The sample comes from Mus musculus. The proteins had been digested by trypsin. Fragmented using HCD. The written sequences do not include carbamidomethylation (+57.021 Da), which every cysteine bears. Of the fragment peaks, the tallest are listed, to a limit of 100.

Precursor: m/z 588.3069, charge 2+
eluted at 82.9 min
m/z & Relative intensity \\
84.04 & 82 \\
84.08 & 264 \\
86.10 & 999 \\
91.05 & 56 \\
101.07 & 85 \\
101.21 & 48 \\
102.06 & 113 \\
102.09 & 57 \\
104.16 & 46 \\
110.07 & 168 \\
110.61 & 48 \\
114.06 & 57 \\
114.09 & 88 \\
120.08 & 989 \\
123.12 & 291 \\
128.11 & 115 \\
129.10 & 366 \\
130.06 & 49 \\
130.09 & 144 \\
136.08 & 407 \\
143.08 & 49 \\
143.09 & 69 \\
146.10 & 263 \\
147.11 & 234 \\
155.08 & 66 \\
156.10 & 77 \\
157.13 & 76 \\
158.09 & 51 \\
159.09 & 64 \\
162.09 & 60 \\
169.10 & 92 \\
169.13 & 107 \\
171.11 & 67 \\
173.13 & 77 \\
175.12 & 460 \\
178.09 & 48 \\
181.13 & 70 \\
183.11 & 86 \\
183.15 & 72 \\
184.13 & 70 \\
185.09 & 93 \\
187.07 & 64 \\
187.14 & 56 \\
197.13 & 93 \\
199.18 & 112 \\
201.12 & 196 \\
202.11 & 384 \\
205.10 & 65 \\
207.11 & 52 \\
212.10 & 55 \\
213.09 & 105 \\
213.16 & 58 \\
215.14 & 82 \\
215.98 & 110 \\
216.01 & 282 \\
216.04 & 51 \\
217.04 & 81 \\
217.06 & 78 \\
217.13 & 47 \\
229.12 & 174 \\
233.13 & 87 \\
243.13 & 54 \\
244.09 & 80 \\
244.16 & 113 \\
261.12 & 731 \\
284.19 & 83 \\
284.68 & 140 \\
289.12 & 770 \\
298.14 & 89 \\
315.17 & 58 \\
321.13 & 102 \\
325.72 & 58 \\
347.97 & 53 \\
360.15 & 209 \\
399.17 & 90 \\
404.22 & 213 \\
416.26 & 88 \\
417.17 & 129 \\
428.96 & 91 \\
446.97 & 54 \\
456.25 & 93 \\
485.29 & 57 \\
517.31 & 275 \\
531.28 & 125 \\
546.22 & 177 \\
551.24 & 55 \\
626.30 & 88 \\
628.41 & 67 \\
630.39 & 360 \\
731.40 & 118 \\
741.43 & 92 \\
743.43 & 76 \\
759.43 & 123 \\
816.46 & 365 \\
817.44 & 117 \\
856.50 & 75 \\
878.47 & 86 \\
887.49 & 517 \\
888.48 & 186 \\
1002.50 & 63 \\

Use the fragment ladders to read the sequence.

The precursor at m/z 588.3069 with charge 2+ has a neutral mass of 1174.599 Da.

Here is the y series, read from the C-terminus and starting from water plus a proton (19.018):
y1 175.12: +156.10 = R
y3 404.22: +229.10 = a gap that could be Q + T
y4 517.31: +113.09 = L/I
y5 630.39: +113.08 = L/I
y6 759.43: +129.04 = E
y7 816.46: +57.03 = G
y8 887.49: +71.03 = A
y9 1002.50: +115.01 = D
What is left from the last y ion to MH+: 173.11 = F with the terminal +26.02

Reading the b ions from the N-terminus, with a proton (1.007) as the start:
b2 289.12: +288.11 = a gap that could be C(+57.02) + K
b3 360.15: +71.03 = A
b4 417.17: +57.02 = G
b5 546.22: +129.05 = E

Partial sequence: (+26.02)-FDAGELL<229.10>R. L = Leu or Ile.

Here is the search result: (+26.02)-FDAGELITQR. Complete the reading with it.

229.10: TQ, 229.106 by calculation
The whole peptide comes to 1174.598 Da, against 1174.599 measured.

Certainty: strong, 90%
Peak annotations: y1 = 175.12; y3 = 404.22; y4 = 517.31; y5 = 630.39; y6 = 759.43; y7 = 816.46; y8 = 887.49; y9 = 1002.50; b2 = 289.12; b3 = 360.15; b4 = 417.17; b5 = 546.22; y1-NH3 = 158.09; y6-H2O = 741.43; b4-H2O = 399.17; a1 = 146.10; a2 = 261.12; internal-DA = 187.07; internal-IT-CO = 187.14; internal-IT-H2O = 197.13; internal-IT = 215.14; internal-EL = 243.13; internal-DAG = 244.09; imm(E-H2O) = 84.04; imm(L/I) = 86.10; imm(Q) = 101.07; imm(E) = 102.06; imm(F) = 120.08